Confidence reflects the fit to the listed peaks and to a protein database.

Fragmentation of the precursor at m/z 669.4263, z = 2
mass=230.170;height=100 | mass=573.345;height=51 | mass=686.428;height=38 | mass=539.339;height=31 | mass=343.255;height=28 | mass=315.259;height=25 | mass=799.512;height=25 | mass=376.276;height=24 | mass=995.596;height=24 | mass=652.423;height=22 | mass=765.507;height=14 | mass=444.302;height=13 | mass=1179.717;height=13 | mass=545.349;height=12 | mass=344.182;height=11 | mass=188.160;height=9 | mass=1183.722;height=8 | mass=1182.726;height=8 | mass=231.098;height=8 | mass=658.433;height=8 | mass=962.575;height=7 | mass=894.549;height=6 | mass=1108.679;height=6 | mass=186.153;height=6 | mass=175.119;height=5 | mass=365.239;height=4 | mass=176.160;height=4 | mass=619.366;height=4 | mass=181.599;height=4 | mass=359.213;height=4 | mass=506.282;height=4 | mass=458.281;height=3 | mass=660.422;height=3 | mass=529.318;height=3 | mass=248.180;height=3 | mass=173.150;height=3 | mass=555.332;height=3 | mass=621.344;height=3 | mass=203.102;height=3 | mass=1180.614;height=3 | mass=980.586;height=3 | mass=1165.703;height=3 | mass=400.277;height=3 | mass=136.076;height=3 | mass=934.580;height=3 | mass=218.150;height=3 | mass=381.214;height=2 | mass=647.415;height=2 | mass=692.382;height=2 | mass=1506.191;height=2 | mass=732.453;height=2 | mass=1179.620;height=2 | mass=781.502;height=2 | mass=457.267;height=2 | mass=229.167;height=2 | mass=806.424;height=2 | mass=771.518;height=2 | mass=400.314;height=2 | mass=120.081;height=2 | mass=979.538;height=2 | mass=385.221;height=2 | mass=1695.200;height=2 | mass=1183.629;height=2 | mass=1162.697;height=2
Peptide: (tmt)-ITELLYK(tmt)
Match probability: 90%
Runners-up: (tmt)-LTEILYK(tmt) (confidence 5%)
The sequence fits with Ile and with Leu.
Formula: C58[13C]8H110N10[15N]2O16
Monoisotopic mass: 1336.8372 Da
Precursor error: +0.6 ppm
Matched intensity: 77%
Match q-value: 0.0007
Neutral mass: 1336.838 Da
Stretches of unproven order: none
Fragment annotation under the best match: 376.28 = y1, 539.34 = y2, 652.42 = y3, 765.51 = y4, 894.55 = y5, 995.60 = y6, 343.26 = b1, 444.30 = b2, 573.35 = b3, 686.43 = b4, 799.51 = b5, 962.58 = b6, 555.33 = b3-H2O, 781.50 = b5-H2O, 315.26 = a1, 545.35 = a3, 658.43 = a4, 771.52 = a5, 934.58 = a6, 660.42 = p-H2O²⁺, 203.10 = internal-TE-CO, 231.10 = internal-TE, 344.18 = internal-TEL, 457.27 = internal-TELL, 136.08 = imm Y, 230.17 = intact tag

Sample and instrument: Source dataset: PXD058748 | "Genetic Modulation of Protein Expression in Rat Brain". This one is from Rattus norvegicus. Conditions of this sample: material: whole brain. Cleaved with trypsin. Tandem mass spectra were obtained on Orbitrap Fusion by means of HCD fragmentation.